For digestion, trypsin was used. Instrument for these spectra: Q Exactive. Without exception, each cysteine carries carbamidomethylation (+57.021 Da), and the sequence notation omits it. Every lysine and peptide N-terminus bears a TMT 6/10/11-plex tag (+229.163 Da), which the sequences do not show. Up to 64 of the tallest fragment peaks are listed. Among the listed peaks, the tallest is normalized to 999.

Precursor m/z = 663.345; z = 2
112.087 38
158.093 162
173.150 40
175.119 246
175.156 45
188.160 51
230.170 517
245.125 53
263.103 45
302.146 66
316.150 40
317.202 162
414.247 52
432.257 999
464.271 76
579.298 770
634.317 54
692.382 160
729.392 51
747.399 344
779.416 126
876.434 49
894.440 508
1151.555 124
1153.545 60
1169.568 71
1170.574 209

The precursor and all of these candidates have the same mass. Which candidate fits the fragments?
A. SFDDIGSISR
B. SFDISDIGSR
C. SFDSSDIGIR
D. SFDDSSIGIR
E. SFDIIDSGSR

Choice B (SFDISDIGSR). Count of matched b and y ions: 5 for A, 10 for B, 5 for C, 5 for D and 7 for E.

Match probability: 0.99
Marked peaks: 175.119 [y1], 432.257 [y4], 634.317 [y6], 747.399 [y7], 317.202 [b1], 464.271 [b2], 579.298 [b3], 692.382 [b4], 779.416 [b5], 894.440 [b6], 158.093 [y1-NH3], 245.125 [y2-NH3], 302.146 [y3-NH3], 414.247 [y4-H2O], 729.392 [y7-H2O], 876.434 [b6-H2O], 263.103 [internal FD], 316.150 [internal DIS], 112.087 [immonium R-NH3], 230.170 [cleaved tag]